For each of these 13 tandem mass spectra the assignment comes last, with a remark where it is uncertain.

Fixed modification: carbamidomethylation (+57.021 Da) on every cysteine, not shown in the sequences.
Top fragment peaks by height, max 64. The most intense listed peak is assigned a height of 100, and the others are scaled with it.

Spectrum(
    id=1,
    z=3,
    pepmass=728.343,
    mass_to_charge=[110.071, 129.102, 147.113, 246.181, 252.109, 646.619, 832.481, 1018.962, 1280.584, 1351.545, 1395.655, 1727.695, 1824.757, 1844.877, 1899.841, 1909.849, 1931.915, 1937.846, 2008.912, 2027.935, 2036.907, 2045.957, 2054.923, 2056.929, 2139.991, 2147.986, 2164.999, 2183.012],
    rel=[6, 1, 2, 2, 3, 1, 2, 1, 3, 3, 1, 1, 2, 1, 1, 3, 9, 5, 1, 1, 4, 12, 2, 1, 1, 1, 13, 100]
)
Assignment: HNSYTCEATHKTSTSPIVK with a sodium ion in place of a proton (+21.982 Da); the site is not settled (confidence 0.40)
Fragment ions: 110.071 [imm. H], 129.102 [y1-H2O], 147.113 [y1], 246.181 [y2], 252.109 [b2], 832.481 [y8], 1018.962 [b18^2], 1351.545 [b11], 1727.695 [b15], 1824.757 [b16], 1844.877 [y16], 1909.849 [a17], 1931.915 [y17], 1937.846 [b17], 2008.912 [a18], 2027.935 [y18-H2O], 2036.907 [b18], 2045.957 [y18], 2183.012 [precursor]

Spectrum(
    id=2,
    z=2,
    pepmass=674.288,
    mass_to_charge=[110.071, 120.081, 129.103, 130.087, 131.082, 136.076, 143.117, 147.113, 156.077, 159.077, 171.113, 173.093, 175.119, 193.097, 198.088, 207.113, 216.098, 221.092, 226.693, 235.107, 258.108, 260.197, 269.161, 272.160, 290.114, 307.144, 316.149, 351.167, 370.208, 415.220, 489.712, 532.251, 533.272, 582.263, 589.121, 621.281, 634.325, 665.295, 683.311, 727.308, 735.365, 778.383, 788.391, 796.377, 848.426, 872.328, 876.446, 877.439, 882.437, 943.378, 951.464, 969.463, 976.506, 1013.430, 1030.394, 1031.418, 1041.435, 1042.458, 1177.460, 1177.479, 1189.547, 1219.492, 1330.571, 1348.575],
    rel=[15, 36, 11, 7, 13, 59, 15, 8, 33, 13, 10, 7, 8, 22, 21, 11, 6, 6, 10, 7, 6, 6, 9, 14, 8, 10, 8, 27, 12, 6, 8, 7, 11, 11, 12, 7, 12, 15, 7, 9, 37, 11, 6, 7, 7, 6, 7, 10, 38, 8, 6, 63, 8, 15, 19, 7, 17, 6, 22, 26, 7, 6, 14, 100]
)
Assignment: GLFSANDWQCK + a sodium ion in place of a proton (+21.982 Da) (site open) (confidence 0.90)
Fragment ions: 120.081 [imm. F], 129.103 [y1-H2O], 130.087 [y1-NH3], 143.117 [a2], 147.113 [y1], 171.113 [b2], 290.114 [y2-NH3], 307.144 [y2], 621.281 [y4], 665.295 [precursor-H2O^2], 727.308 [b7], 872.328 [y6], 943.378 [y7], 1030.394 [y8], 1041.435 [b9], 1177.479 [y9]

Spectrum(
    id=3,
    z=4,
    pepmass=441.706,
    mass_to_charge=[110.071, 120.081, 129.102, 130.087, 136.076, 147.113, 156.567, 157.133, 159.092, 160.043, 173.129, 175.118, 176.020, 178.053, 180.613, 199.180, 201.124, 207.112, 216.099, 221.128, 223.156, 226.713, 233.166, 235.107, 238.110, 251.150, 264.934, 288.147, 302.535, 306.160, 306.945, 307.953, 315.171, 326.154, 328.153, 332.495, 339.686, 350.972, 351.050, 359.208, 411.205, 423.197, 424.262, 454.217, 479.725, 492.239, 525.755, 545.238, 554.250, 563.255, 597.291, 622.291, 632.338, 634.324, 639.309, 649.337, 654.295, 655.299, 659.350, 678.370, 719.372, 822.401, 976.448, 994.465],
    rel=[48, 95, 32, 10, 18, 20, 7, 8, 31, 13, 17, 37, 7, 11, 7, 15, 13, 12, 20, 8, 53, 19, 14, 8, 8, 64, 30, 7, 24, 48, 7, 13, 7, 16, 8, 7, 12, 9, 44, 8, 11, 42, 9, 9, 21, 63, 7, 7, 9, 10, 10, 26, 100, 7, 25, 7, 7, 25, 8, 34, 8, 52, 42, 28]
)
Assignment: HIHTGHHSSMFWMR (confidence 0.99)
Calculated monoisotopic mass: 1762.7933 Da | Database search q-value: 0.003 | Peptide ends: one end was not made by the enzyme
Fragment ions: 110.071 [imm. H], 120.081 [imm. F], 159.092 [imm. W], 175.118 [y1], 223.156 [a2], 238.110 [y3-NH3^2], 251.150 [b2], 288.147 [y2-H2O], 306.160 [y2], 454.217 [b8^2], 492.239 [y3], 554.250 [b10-H2O^2], 563.255 [b10^2], 639.309 [y4], 976.448 [b9-H2O], 994.465 [b9]

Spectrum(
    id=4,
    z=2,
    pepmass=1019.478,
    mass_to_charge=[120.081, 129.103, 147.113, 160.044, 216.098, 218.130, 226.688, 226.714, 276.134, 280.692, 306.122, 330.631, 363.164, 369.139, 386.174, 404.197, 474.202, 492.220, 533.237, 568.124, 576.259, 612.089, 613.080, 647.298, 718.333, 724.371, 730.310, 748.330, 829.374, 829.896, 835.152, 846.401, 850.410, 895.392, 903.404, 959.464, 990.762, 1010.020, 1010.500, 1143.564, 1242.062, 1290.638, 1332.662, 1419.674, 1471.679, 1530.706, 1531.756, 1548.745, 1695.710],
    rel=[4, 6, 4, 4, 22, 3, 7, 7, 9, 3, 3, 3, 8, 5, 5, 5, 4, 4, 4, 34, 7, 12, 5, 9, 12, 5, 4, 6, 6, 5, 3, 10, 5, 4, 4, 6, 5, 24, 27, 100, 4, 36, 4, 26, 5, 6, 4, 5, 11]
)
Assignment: SQFQQEFPSLQAAGDQEK (confidence 0.99)
Calculated monoisotopic mass: 2036.9439 Da | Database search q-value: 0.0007 | Peptide ends: one end was not made by the enzyme
Fragment ions: 120.081 [imm. F], 129.103 [y1-H2O], 147.113 [y1], 216.098 [b2], 276.134 [int(QF)], 363.164 [b3], 474.202 [b4-NH3], 533.237 [int(FQQE)], 576.259 [y5], 647.298 [y6], 718.333 [y7], 730.310 [b6-H2O], 748.330 [b6], 829.374 [y8-NH3], 829.896 [y15-NH3^2], 846.401 [y8], 895.392 [b7], 903.404 [y16-NH3^2], 959.464 [y9], 1143.564 [y11], 1290.638 [y12], 1419.674 [y13], 1530.706 [y14-NH3]

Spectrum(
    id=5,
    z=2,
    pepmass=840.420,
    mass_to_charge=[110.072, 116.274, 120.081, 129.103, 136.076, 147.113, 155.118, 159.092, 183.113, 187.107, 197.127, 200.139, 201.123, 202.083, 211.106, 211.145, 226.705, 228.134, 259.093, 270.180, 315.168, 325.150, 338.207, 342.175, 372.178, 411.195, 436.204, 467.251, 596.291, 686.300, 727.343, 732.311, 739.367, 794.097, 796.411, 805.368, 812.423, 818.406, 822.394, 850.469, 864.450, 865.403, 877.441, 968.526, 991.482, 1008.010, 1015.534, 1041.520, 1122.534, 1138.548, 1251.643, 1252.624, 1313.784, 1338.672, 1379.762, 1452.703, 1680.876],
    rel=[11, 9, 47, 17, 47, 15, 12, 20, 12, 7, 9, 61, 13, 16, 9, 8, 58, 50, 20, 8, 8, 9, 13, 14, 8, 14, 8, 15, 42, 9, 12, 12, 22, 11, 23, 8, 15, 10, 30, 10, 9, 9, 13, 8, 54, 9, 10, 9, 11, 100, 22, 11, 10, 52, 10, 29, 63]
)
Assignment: NLNSLFNN(+0.98)MEELIK (confidence 0.85)
Calculated monoisotopic mass: 1678.8236 Da | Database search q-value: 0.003
Fragment ions: 120.081 [imm. F], 129.103 [y1-H2O], 147.113 [y1], 183.113 [int(SL-H2O)], 200.139 [a2], 201.123 [int(SL)], 202.083 [int(NS)], 211.106 [b2-NH3], 228.134 [b2], 259.093 [int(EE)], 315.168 [int(LNS)], 325.150 [b3-NH3], 342.175 [b3], 372.178 [int(EEL)], 411.195 [b4-H2O], 877.441 [y7], 991.482 [y8], 1138.548 [y9], 1251.643 [y10], 1338.672 [y11], 1452.703 [y12]

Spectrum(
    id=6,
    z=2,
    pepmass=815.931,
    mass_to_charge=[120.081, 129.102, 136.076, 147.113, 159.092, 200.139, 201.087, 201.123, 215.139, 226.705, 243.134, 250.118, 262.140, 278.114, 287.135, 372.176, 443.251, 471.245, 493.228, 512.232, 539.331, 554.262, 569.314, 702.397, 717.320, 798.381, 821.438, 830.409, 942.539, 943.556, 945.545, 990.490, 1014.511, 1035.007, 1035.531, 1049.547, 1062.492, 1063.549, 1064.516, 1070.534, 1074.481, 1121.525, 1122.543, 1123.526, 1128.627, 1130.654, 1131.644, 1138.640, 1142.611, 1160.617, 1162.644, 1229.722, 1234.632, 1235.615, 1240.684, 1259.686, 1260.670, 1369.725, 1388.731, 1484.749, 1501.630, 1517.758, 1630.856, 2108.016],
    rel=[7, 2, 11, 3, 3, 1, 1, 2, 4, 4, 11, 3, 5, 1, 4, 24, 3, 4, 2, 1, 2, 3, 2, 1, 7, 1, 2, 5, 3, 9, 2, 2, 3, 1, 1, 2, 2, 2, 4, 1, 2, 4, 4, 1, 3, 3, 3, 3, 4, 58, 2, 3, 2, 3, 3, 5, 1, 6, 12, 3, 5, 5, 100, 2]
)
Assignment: IEEVPELPLVVEDK plus a sodium ion in place of a proton (+21.982 Da), site not determined (confidence 0.90)
Fragment ions: 129.102 [y1-H2O], 147.113 [y1], 215.139 [a2], 243.134 [b2], 262.140 [y2], 372.176 [b3], 443.251 [a4], 471.245 [b4], 702.397 [y6], 1142.611 [y10-H2O], 1160.617 [y10], 1240.684 [b11], 1259.686 [y11], 1369.725 [b12], 1388.731 [y12], 1484.749 [b13], 1517.758 [y13], 1630.856 [precursor]

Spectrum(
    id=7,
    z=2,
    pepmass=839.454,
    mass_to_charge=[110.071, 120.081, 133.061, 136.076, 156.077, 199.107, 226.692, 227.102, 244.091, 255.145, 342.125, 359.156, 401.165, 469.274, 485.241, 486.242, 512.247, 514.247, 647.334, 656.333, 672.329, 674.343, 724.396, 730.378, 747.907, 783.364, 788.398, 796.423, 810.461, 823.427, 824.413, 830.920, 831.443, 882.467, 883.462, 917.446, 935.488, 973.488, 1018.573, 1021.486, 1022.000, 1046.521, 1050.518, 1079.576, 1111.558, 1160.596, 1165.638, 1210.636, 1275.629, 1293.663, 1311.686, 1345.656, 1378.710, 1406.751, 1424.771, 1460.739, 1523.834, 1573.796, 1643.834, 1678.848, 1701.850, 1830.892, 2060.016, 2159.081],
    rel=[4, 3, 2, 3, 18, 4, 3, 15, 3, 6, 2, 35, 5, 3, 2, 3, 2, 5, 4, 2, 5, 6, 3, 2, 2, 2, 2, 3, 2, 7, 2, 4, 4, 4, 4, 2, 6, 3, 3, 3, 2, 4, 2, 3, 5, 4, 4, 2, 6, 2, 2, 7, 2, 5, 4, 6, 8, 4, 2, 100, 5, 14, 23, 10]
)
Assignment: SPSELFAQHIVTIVH (confidence 0.40)
Fragment ions: 110.071 [imm. H], 120.081 [imm. F], 156.077 [y1], 255.145 [y2], 401.165 [b4], 469.274 [y4], 514.247 [b5], 647.334 [b12-NH3^2], 1293.663 [b12-NH3], 1406.751 [y12]

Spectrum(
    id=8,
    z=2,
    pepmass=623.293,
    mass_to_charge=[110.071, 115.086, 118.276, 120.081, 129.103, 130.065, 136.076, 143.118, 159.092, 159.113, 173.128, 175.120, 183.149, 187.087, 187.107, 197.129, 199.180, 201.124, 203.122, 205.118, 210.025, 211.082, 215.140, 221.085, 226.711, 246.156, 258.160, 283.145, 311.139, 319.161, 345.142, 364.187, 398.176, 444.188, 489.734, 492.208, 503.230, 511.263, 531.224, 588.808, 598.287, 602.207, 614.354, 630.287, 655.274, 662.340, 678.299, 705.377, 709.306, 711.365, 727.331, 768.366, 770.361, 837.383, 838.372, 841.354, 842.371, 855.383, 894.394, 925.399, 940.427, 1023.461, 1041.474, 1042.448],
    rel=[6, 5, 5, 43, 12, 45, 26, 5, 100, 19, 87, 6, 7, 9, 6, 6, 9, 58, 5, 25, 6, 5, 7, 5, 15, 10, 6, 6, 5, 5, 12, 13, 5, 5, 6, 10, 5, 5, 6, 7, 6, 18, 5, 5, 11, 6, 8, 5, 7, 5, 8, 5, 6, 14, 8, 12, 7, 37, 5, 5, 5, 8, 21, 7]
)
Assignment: TVYFSEQWVS (confidence 0.99)
Calculated monoisotopic mass: 1244.5714 Da | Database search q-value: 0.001 | Peptide ends: one end was not made by the enzyme
Fragment ions: 120.081 [imm. F], 136.076 [imm. Y], 159.092 [imm. W], 173.128 [a2], 187.107 [y2-H2O], 201.124 [b2], 205.118 [y2], 283.145 [int(YF-CO)], 311.139 [int(YF)], 345.142 [int(SEQ)], 364.187 [b3], 444.188 [int(EQW)], 492.208 [int(FSEQ)], 531.224 [int(SEQW)], 598.287 [b5], 630.287 [y5-H2O], 727.331 [b6], 837.383 [b7-H2O], 855.383 [b7], 1023.461 [b8-H2O], 1041.474 [b8]

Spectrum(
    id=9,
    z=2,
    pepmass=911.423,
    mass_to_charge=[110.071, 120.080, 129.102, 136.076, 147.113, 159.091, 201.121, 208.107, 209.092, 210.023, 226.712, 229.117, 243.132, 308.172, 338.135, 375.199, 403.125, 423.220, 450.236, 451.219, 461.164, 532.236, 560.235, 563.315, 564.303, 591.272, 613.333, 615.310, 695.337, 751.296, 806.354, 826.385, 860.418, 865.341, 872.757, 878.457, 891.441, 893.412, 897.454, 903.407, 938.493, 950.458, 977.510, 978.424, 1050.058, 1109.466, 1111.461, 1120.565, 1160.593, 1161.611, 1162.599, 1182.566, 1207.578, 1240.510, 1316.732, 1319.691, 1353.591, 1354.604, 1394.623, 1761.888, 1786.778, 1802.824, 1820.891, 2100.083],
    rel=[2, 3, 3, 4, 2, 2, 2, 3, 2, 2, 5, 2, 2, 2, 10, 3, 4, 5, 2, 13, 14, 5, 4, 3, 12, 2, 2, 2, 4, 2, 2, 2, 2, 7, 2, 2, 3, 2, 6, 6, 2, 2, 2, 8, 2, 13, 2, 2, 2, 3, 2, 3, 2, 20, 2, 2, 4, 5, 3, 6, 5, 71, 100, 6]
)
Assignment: QPELLMMLNCSENNK selected as M+1 (confidence 0.99)
Calculated monoisotopic mass: 1819.8267 Da | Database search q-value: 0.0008
Fragment ions: 129.102 [y1-H2O], 147.113 [y1], 208.107 [b2-H2O], 209.092 [b2-NH3], 338.135 [b3-NH3], 375.199 [y3], 450.236 [b4-H2O], 451.219 [b4-NH3], 563.315 [b5-H2O], 564.303 [b5-NH3], 591.272 [y5], 695.337 [b6-NH3], 751.296 [y6], 826.385 [b7-NH3], 865.341 [y7], 938.493 [b8-H2O], 978.424 [y8], 1109.466 [y9], 1240.510 [y10], 1353.591 [y11], 1354.604 [y11 M+1]

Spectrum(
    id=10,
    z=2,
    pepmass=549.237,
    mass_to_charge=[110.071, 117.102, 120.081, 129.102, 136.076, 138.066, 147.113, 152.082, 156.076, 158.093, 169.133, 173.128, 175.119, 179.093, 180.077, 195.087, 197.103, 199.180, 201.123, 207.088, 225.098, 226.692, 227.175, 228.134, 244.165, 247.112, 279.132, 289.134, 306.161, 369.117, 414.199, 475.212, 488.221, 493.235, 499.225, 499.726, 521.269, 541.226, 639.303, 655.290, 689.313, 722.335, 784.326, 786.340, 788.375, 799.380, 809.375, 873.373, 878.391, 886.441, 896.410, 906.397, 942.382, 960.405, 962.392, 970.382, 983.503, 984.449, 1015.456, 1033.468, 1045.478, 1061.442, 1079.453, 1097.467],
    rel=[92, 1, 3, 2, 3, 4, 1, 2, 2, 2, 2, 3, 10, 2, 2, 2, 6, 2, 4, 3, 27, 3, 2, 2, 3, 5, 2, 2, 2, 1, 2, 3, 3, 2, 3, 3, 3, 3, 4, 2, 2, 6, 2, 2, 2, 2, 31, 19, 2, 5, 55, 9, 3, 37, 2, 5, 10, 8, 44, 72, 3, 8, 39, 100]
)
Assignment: HSSM(+15.99)FWMR (confidence 0.99)
Calculated monoisotopic mass: 1096.4583 Da | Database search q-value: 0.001 | Peptide ends: one end was not made by the enzyme
Fragment ions: 110.071 [imm. H], 120.081 [imm. F], 158.093 [y1-NH3], 175.119 [y1], 197.103 [a2], 207.088 [b2-H2O], 225.098 [b2], 289.134 [y2-NH3], 306.161 [y2], 475.212 [y3-NH3], 639.303 [y4], 786.340 [y5], 809.375 [y6-CH4SO], 873.373 [y6], 896.410 [y7-CH4SO], 960.405 [y7], 1097.467 [precursor]

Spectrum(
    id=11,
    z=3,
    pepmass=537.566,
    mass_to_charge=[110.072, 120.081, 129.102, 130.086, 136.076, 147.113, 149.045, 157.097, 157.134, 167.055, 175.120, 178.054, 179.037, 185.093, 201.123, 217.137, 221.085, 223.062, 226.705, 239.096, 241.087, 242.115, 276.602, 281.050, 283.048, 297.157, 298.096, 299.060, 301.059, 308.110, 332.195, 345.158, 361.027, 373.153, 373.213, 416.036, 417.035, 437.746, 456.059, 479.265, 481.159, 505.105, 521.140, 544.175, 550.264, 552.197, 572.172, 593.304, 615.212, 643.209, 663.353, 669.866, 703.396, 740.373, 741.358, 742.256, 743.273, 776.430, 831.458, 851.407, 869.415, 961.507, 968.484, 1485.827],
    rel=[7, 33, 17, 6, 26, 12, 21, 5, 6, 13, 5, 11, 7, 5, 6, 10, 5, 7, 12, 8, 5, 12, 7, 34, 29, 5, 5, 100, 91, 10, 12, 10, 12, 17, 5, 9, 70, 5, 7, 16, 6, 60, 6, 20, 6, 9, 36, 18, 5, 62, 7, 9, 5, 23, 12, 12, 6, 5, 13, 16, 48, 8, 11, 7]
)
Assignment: CHNCAVEFNFGQK (confidence 0.99)
Calculated monoisotopic mass: 1609.6766 Da | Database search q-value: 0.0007 | Peptide ends: one end was not made by the enzyme
Fragment ions: 110.072 [imm. H], 120.081 [imm. F], 129.102 [y1-H2O], 130.086 [y1-NH3], 147.113 [y1], 297.157 [y5^2], 298.096 [b2], 332.195 [y3], 479.265 [y4], 544.175 [a4], 572.172 [b4], 593.304 [y5], 615.212 [a5], 643.209 [b5], 740.373 [y6], 851.407 [y7-H2O], 869.415 [y7], 968.484 [y8]

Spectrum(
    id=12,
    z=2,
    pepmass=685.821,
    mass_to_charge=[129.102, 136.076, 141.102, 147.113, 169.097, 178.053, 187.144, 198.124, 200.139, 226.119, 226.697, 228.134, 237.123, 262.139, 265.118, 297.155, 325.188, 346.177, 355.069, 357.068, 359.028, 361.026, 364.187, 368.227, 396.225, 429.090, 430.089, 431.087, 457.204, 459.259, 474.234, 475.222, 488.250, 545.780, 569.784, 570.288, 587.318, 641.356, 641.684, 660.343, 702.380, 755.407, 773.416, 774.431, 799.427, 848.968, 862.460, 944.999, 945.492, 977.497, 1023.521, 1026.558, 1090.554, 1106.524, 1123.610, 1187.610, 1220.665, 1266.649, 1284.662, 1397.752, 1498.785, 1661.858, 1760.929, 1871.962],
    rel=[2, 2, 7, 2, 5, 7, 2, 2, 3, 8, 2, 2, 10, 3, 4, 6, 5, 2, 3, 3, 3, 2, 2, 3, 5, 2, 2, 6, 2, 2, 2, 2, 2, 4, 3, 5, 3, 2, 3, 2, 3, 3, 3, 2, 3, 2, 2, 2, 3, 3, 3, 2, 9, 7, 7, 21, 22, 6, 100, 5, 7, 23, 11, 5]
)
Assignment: TYEDSTVAEVEK (confidence 0.60)
Fragment ions: 129.102 [y1-H2O], 136.076 [imm. Y], 147.113 [y1], 237.123 [a2], 265.118 [b2], 862.460 [y8], 977.497 [y9], 1106.524 [y10]

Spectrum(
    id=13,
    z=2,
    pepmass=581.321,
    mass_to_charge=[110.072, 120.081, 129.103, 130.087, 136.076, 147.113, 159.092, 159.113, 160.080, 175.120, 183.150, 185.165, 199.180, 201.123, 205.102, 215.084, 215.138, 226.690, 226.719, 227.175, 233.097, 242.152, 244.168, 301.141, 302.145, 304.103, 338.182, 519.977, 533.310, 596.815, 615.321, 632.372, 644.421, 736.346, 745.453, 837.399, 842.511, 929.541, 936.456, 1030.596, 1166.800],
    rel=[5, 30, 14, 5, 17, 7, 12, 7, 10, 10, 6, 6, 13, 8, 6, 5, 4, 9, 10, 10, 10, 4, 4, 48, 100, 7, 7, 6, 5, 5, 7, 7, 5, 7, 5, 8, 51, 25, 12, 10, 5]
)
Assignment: MTSPLVTWVK (confidence 0.99)
Calculated monoisotopic mass: 1160.6264 Da | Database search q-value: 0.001 | Peptide ends: one end was not made by the enzyme
Fragment ions: 129.103 [y1-H2O], 130.087 [y1-NH3], 147.113 [y1], 159.092 [imm. W], 205.102 [a2], 215.084 [b2-H2O], 233.097 [b2], 533.310 [y4], 632.372 [y5], 745.453 [y6], 842.511 [y7], 929.541 [y8], 1030.596 [y9]

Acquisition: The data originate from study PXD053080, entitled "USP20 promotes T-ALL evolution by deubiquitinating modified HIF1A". Taxonomy: Homo sapiens. The protease here was trypsin. The data come from Orbitrap Exploris 480. Fragment m/z values are singly charged equivalents where a charge could be assigned, and as recorded otherwise.